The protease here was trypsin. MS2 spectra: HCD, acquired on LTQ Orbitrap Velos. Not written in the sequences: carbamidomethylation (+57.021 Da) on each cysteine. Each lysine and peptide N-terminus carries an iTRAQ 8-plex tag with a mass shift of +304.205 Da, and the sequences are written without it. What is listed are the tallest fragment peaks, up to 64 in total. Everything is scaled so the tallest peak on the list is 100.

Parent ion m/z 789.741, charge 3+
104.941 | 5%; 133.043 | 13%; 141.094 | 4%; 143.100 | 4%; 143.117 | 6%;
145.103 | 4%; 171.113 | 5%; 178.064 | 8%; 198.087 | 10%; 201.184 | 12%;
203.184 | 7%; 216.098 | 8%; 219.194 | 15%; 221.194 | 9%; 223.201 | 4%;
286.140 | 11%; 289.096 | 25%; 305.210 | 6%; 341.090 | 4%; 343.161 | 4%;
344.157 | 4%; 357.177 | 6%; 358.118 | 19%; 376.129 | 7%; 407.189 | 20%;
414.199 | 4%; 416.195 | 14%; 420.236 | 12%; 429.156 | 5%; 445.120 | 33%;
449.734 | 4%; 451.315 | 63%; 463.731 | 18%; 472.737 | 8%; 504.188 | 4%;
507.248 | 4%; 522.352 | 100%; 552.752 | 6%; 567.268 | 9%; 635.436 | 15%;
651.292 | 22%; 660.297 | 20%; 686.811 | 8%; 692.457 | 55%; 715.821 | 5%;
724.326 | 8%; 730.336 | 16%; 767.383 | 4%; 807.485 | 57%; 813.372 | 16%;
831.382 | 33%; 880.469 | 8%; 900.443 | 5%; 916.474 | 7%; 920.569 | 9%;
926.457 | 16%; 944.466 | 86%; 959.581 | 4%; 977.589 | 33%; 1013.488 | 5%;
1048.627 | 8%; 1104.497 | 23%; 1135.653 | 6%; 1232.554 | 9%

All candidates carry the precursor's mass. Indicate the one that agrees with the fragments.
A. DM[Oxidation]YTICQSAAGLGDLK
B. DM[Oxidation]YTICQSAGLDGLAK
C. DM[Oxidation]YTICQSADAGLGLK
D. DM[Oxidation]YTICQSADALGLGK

Answer: B
Count the b and y ions that match: 11 for A, 16 for B, 11 for C and 11 for D.

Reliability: almost certain, 99%
Ion assignments: 133.04 immonium C(cam), 143.12 int GL-28, 171.11 int GL, 198.09 int QS-18, 216.10 int QS, 286.14 int GLD, 289.10 int CQ, 305.21 tag ion, 343.16 int GLDG, 344.16 int QSAG, 357.18 int AGLD, 358.12 int CQS-18, 376.13 int CQS, 420.24 b1, 451.32 y1, 522.35 y2, 567.27 b2, 635.44 y3, 692.46 y4, 730.34 b3, 767.38 b4-64, 807.49 y5, 813.37 b4-18, 831.38 b4, 880.47 b5-64, 916.47 a5, 920.57 y6, 926.46 b5-18, 944.47 b5, 959.58 y7-18, 977.59 y7, 1048.63 y8, 1104.50 b6, 1135.65 y9, 1232.55 b7